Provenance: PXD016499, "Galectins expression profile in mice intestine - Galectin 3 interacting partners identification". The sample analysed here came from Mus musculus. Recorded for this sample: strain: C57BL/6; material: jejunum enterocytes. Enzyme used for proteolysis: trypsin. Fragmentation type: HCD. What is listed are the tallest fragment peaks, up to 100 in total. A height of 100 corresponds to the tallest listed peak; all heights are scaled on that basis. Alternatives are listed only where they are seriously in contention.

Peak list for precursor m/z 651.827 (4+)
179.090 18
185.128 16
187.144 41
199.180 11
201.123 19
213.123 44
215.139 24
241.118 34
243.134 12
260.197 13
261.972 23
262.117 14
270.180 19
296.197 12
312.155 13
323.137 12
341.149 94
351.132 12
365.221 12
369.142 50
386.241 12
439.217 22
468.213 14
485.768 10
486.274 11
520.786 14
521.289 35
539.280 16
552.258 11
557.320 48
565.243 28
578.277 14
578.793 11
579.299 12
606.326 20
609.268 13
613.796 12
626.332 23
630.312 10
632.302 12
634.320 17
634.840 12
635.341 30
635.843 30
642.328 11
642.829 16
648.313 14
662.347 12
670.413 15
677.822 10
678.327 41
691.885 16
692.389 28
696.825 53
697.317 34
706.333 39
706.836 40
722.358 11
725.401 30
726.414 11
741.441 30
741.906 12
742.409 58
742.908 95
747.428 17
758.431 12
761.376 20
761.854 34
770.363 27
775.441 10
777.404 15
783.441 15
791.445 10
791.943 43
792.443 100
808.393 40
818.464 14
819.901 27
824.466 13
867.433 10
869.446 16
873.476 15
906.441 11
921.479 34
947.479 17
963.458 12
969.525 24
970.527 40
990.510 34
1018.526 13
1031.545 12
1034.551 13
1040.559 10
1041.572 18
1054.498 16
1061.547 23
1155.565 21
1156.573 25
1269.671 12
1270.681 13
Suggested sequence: (ac)-AGAPPGLFNVVQGGAATGQFLC(cam)HHR (0.30); something unlisted (0.70)
Measured neutral mass: 2603.279 Da
Fragment matches: y9²⁺ = 578.277; b7 = 606.326; y4 = 609.268; y10²⁺ = 613.796; y12²⁺ = 677.822; y13²⁺ = 706.333; y13²⁺ isotope = 706.836; y5 = 722.358; y14-NH3²⁺ = 761.854; y14²⁺ = 770.363; y15²⁺ = 819.901; b9 = 867.433; y16²⁺ = 869.446; y8 = 1054.498; y9 = 1155.565; y9 isotope = 1156.573